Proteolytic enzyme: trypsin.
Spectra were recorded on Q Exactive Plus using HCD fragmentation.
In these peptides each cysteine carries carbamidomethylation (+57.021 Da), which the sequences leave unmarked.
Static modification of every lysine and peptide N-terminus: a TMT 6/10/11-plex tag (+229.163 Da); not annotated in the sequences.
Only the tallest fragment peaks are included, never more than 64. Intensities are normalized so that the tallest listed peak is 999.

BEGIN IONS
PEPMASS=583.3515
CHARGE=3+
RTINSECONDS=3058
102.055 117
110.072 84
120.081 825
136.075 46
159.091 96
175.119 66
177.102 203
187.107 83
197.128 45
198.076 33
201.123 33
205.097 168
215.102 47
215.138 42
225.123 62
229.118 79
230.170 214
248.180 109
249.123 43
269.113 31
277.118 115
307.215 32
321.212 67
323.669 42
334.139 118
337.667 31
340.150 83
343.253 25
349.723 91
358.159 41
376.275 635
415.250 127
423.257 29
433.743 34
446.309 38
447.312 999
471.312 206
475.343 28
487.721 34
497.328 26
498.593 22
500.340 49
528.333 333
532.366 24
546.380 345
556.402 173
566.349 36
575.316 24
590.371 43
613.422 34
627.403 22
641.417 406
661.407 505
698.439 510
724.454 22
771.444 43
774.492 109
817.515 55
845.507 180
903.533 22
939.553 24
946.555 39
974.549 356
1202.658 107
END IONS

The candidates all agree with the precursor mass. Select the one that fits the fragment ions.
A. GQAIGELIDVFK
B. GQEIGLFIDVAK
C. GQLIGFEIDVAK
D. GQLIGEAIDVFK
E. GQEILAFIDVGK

C, namely GQLIGFEIDVAK. Matched b and y ion counts: 2 for A, 8 for B, 13 for C, 5 for D and 3 for E.

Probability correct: 99%
Annotated peaks: {"447.312": "y2", "120.081": "immonium F", "376.275": "y1", "698.439": "b5", "661.407": "y4", "641.417": "b4", "974.549": "b7", "546.380": "y3", "528.333": "b3", "230.170": "intact tag", "177.102": "int. GF-CO", "845.507": "b6", "205.097": "int. GF", "415.250": "b2", "334.139": "int. GFE", "102.055": "immonium E", "277.118": "int. FE", "774.492": "y5", "1202.658": "b9", "187.107": "int. DV-CO", "340.150": "int. EID-H2O", "229.118": "int. ID", "817.515": "a6", "500.340": "a3", "215.102": "int. DV", "249.123": "int. FE-CO", "358.159": "int. EID", "946.555": "a7", "613.422": "a4", "201.123": "int. ID-CO", "903.533": "y6"}